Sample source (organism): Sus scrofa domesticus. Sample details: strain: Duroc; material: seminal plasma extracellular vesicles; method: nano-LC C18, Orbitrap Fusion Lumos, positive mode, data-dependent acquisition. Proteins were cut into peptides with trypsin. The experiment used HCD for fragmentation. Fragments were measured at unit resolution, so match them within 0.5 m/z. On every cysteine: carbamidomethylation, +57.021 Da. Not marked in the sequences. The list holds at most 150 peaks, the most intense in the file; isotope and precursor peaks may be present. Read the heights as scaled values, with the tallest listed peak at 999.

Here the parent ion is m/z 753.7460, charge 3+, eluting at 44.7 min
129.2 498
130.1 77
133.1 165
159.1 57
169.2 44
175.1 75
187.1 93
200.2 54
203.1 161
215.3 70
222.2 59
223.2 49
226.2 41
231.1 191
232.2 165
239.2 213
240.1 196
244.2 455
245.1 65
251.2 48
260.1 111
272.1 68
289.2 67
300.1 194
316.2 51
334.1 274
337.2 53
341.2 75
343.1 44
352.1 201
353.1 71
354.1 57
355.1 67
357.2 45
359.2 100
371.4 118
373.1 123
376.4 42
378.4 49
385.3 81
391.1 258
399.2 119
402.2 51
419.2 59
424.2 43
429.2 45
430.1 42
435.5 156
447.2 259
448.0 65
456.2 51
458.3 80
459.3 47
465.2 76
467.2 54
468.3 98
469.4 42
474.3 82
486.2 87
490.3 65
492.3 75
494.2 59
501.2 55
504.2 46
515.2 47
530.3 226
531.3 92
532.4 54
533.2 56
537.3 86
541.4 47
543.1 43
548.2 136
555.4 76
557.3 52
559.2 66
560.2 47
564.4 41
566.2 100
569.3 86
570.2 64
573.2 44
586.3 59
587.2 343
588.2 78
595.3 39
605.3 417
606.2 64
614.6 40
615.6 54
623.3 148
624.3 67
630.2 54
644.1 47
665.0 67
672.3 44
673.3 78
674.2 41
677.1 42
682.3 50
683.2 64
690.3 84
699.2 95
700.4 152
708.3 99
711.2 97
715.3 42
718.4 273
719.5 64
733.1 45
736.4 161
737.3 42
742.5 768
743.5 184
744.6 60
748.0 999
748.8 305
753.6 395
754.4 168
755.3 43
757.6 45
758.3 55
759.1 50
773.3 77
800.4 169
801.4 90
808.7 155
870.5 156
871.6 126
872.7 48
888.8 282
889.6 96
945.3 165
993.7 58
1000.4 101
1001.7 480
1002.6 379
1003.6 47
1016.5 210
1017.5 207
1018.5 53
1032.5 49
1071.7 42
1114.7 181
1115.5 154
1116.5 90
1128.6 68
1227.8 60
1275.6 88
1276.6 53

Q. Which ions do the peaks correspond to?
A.
m/z 175.1: y1
m/z 402.2: y3
m/z 530.3: y4
m/z 742.5: y6
m/z 870.5: y7
m/z 1001.7: y8
m/z 1114.7: y9
m/z 1227.8: y10
m/z 808.7: y13^2
m/z 888.8: y14^2
m/z 945.3: y15^2
m/z 711.2: y17^3
m/z 129.2: b2^2
m/z 371.4: b3
m/z 1032.5: b8
m/z 385.3: y3-NH3
m/z 239.2: b2-H2O
m/z 748.0: precursor-H2O^3
m/z 159.1: immonium W
m/z 531.3: y4+i
m/z 743.5: y6+i
m/z 1002.6: y8+i
m/z 1115.5: y9+i

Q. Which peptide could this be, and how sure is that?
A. QKNLCTWTILMKPDQKVR
Est. probability: 0.99
Other contenders: none

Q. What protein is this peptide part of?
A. Major seminal plasma glycoprotein PSP-II (P35496), residues 47 to 64; the same sequence is also encoded elsewhere (other genes: 3).

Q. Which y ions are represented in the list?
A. y1, y3, y4, y6, y7, y8, y9, y10, y13, y14, y15 and y17.